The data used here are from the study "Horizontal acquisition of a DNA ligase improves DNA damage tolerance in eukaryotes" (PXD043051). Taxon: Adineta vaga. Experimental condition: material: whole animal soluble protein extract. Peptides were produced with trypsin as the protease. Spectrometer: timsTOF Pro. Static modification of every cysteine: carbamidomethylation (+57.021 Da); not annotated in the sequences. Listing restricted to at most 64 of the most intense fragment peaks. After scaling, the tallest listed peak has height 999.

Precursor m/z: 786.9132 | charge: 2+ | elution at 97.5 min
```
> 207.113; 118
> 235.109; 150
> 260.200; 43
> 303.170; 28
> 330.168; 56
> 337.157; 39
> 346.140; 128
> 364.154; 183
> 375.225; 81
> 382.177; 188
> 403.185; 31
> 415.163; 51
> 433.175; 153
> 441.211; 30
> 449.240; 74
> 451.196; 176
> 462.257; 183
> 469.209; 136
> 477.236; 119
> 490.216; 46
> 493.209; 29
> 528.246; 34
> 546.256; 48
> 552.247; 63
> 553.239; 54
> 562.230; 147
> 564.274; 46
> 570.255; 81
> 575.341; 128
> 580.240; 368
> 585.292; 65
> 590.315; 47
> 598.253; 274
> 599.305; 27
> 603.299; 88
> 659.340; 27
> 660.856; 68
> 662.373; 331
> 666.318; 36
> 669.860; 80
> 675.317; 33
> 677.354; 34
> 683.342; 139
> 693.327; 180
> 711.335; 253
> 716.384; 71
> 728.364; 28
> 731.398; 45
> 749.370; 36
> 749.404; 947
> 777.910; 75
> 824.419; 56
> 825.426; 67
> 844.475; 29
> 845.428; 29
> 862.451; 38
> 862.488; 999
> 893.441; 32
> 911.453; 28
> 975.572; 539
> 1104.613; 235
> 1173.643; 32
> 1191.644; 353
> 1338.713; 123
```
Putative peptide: SFFSEIISSISDIK (99%)
Calculated mass: 1571.8083 Da
Intensity explained: 79%
Bond coverage: 11 of 13
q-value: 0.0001
Order taken from the database: S1-F2, I13-K14
Fragment ions: 207.113 a2; 235.109 b2; 260.200 y2; 330.168 SEI internal; 375.225 y3; 382.177 b3; 403.185 SISD internal; 441.211 a4; 451.196 b4-H2O; 462.257 y4; 469.209 b4; 477.236 FSEI internal; 570.255 a5; 575.341 y5; 580.240 b5-H2O; 598.253 b5; 660.856 y12-H2O^2; 662.373 y6; 669.860 y12^2; 683.342 a6; 693.327 b6-H2O; 711.335 b6; 731.398 y7-H2O; 749.404 y7; 777.910 parent-H2O^2; 824.419 b7; 844.475 y8-H2O; 862.488 y8; 893.441 b8-H2O; 911.453 b8; 975.572 y9; 1104.613 y10; 1173.643 y11-H2O; 1191.644 y11; 1338.713 y12